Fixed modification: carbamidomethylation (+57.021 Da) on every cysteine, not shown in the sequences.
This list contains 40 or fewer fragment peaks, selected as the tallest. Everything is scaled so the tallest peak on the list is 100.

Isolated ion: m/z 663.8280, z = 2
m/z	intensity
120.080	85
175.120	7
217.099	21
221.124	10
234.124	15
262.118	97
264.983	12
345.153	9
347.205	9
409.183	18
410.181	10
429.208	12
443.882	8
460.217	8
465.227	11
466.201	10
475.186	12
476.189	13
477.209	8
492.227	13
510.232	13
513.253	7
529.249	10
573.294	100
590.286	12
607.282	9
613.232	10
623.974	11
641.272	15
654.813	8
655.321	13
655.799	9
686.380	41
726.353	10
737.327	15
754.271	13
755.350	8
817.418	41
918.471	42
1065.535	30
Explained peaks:
120.080: imm F
175.120: y1
234.124: a2
262.118: b2
347.205: y3
409.183: b3
492.227: b4-18
510.232: b4
573.294: y5
590.286: y10(2+)
641.272: b5
654.813: parent-18(2+)
655.321: parent-17(2+)
686.380: y6
737.327: b6-17
817.418: y7
918.471: y8
1065.535: y9
Matches:
1. FNFTMLPETAR | 0.99
Mods: none | Elemental formula: C60H91N15O17S | Precursor error: -1.8 ppm | Matched intensity: 71% | Source protein: NADH dehydrogenase, subunit M (Ubiquinone) (nuoM, I3R393) | Protein positions: 276-286 | Order not fixed by the main ion series: P7-E8, T9-A10

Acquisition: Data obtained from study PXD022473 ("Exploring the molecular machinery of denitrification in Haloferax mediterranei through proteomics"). The sample material stems from Haloferax mediterranei ATCC 33500. Conditions of this sample: strain: R-4 (ATCC 33500); material: membrane fraction (detergent micelles); genotype: wild type; treatment: anaerobic with 50 mM nitrate (denitrifying); time: 6 days anaerobic incubation; medium: 20% salt water with 0.5% yeast extract; extract: Triton X-100 solubilised membrane proteins; method: reversed-phase peptide LC, positive ESI QTOF, Auto MS/MS. The digestion used trypsin. Fragment ions were generated by CID.